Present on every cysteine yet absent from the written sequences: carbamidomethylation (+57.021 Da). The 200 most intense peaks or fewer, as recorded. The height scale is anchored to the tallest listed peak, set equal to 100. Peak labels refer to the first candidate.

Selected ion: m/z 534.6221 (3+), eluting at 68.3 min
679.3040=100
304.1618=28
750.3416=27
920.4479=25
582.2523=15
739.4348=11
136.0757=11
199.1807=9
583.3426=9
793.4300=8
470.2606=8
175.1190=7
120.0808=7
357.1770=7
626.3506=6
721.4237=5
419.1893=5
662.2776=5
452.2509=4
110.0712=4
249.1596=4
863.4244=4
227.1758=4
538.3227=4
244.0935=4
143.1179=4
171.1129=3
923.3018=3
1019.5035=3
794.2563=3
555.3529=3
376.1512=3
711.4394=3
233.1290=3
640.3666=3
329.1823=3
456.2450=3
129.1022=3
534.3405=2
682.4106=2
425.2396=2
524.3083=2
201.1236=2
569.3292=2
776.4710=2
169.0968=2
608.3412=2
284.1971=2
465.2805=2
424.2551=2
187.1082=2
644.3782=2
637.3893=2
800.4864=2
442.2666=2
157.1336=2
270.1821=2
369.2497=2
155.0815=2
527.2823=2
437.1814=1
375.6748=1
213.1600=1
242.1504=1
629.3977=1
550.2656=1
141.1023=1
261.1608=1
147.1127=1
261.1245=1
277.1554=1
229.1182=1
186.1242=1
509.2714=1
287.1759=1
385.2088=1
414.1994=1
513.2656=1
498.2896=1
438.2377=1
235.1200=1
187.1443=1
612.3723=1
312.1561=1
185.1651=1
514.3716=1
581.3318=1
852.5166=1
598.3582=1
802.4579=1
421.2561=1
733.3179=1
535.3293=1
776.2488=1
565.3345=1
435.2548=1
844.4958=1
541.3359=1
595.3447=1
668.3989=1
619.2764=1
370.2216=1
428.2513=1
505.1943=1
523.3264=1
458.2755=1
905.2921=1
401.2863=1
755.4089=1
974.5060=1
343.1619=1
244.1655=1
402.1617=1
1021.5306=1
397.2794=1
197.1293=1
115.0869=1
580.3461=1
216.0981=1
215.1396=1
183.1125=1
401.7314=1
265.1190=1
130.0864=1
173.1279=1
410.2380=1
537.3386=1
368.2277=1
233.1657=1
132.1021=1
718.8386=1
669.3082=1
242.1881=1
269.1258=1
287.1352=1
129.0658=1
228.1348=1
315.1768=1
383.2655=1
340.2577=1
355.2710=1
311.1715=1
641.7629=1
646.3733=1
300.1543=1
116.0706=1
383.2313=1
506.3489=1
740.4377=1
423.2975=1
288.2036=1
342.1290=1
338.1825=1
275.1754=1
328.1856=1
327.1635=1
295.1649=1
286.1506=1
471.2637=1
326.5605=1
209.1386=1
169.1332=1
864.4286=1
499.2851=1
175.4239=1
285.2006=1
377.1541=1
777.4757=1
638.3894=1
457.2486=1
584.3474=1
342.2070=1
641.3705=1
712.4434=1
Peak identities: 175.12: y1 +R, 304.16: y2 +E, 419.19: y3 +D, 582.25: y4 +Y, 679.30: y5 +P, 750.34: y6 +A, 375.67: y6++, 863.42: y7 +I, 920.45: y8 +G, 227.18: b2 +LL, 284.20: b3 +G, 470.26: b5 +AD, 583.34: b6 +L, 682.41: b7 +V, 739.43: b8 +G, 852.52: b9 +I, 286.15: y2-H2O, 287.14: y2-NH3, 402.16: y3-NH3, 662.28: y5-NH3, 733.32: y6-NH3, 452.25: b5-H2O, 565.33: b6-H2O, 721.42: b8-H2O, 199.18: a2, 442.27: a5, 555.35: a6, 711.44: a8, 129.07: internal GA, 141.10: internal AP-CO, 143.12: internal LG-CO, 169.10: internal AP, 171.11: internal LG, 185.17: internal LV-CO, 201.12: internal DL-CO, 213.16: internal LV, 229.12: internal DL, 233.13: internal PY-CO, 242.15: internal LGA, 244.09: internal GAD, 261.12: internal PY, 270.18: internal LVG, 300.15: internal ADL, 328.19: internal DLV, 357.18: internal LGAD, 376.15: internal PYD, 383.27: internal LVGI, 385.21: internal DLVG, 505.19: internal PYDE, 136.08: immonium Y, 285.20: b3 13C, 377.15: internal PYD 13C, 471.26: b5 13C, 584.35: b6 13C, 712.44: a8 13C, 740.44: b8 13C, 864.43: y7 13C
Proposed sequence: LLGADLVGIAPYDER (firm, 99%)
Molecular formula: C72H116N18O23; Calculated mass: 1600.8461 Da; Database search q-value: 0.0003; Order not shown by the fragments: A4-D5

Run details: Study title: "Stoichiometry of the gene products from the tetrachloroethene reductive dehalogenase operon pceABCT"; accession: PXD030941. Proteolysis was carried out with trypsin. Measured on Orbitrap Exploris 480.